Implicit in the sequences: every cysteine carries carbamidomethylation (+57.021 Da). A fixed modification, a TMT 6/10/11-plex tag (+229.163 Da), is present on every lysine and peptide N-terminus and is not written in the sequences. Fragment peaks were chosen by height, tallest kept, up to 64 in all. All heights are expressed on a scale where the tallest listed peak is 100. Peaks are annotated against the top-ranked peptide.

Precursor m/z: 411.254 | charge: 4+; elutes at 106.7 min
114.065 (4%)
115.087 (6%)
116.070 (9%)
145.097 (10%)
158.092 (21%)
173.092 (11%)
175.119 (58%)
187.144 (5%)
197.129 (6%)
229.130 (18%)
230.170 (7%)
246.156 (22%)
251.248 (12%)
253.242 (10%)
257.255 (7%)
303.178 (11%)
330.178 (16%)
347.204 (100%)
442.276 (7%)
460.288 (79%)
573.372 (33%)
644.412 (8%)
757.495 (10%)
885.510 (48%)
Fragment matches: 145.097 -> int(TA-CO), 158.092 -> y1-NH3+, 173.092 -> int(TA), 175.119 -> y1+, 229.130 -> y2-NH3+, 230.170 -> intact tag, 246.156 -> y2+, 330.178 -> y3-NH3+, 347.204 -> y3+, 442.276 -> y4-H2O+, 460.288 -> y4+, 573.372 -> y5+, 644.412 -> y6+, 757.495 -> y7+, 885.510 -> b5+
First choice: RLRDDIALLTAR
P(correct): 99%
Molecular formula: C68[13C]4H129N22[15N]O20
Calculated mass: 1640.9889 Da
Matched intensity: 87%
Bond coverage: 7 of 11
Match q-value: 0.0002
From protein: Mitochondria-eating protein (MGAL_10B062351, A0A8B6E895)
Position in protein: 202-213
Taxon: Mytilus galloprovincialis
Neutral mass: 1640.987 Da

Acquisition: Source organism: Mytilus galloprovincialis. Experimental condition: run type: fraction series; material: gills; mixed conditions: control, solvent control (acetone) and TDCPP 10 µg/L at 7 and 28 days; extract: high pH reversed-phase peptide fraction; fraction: fraction 7. Proteins were cut into peptides with trypsin. The spectra were recorded on LTQ Orbitrap Elite.